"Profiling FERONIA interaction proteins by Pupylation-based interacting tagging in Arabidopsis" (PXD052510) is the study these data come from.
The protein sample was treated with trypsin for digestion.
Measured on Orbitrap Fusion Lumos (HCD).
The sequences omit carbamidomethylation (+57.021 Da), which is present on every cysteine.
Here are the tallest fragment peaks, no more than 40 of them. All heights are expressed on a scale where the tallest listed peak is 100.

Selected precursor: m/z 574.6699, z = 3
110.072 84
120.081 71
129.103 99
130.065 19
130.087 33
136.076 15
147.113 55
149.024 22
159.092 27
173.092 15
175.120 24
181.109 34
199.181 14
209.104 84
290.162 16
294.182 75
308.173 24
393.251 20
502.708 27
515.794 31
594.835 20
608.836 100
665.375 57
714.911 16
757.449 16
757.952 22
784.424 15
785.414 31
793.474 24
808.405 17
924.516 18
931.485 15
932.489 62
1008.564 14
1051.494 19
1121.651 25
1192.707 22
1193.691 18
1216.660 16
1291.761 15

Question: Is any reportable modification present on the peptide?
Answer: No, there is none to report.

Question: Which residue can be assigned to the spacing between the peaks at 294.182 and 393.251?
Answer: The distance between the peaks is 99.069, which fits the residue mass of valine (V), 99.068.

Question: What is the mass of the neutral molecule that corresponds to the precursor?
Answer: With 1.00728 as the proton mass, (m/z − 1.00728) × 3 = 1720.988 Da.

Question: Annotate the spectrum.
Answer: 147.113 is y1, 294.182 is y2, 393.251 is y3, 757.449 is y12++, 209.104 is b2, 308.173 is b3, 515.794 is b9++, 1216.660 is b10, 608.836 is b10++, 665.375 is b11++, 714.911 is b12++, 129.103 is y1-H2O, 130.087 is y1-NH3, 290.162 is b3-H2O, 181.109 is a2, 110.072 is H immonium, 120.081 is F immonium, 159.092 is W immonium, 757.952 is y12++ isotope

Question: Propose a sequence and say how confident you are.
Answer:
- HAVIQDRPLWIVFK 99%

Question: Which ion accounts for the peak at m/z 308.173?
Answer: m/z 308.173 represents b3, namely the first 3 residues (HAV), charge 1+.

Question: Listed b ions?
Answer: b2, b3, b9, b10, b11 and b12.

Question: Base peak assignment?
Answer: m/z 608.836, ion b10++, the first 10 residues (HAVIQDRPLW), charge 2+.

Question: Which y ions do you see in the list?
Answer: y1, y2, y3 and y12.